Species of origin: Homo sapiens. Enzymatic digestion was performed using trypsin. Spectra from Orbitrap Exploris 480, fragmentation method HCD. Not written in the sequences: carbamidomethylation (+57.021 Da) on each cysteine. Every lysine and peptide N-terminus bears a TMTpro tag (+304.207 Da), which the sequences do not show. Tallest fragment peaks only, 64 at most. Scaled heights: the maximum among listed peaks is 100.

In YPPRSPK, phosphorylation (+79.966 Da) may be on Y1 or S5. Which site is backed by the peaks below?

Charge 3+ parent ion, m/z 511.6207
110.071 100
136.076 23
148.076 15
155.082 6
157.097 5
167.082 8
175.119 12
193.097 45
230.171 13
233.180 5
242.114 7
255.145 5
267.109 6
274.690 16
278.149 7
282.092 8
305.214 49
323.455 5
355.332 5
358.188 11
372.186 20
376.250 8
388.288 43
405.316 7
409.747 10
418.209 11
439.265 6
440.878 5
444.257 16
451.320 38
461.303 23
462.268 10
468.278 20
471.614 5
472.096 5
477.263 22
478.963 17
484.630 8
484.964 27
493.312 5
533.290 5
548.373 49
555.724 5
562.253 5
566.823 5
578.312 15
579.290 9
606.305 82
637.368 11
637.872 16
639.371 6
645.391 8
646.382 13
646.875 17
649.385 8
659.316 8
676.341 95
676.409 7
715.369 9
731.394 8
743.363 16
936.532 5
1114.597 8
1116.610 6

The modified residue is S5: YPPRS[+79.9663]PK. It is S5, and not Y1, that fits y3^2 at 358.188, b4^2 at 409.747 and b1 at 468.278.

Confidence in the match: fairly confident
Annotated peaks: 136.076 (immonium Y); 274.690 (y2^2); 305.214 (intact tag); 358.188 (y3^2); 409.747 (b4^2); 444.257 (b5-H3PO4^2); 451.320 (y1); 468.278 (b1); 478.963 (parent-H3PO4^3); 533.290 (y6^2); 548.373 (y2); 715.369 (y3)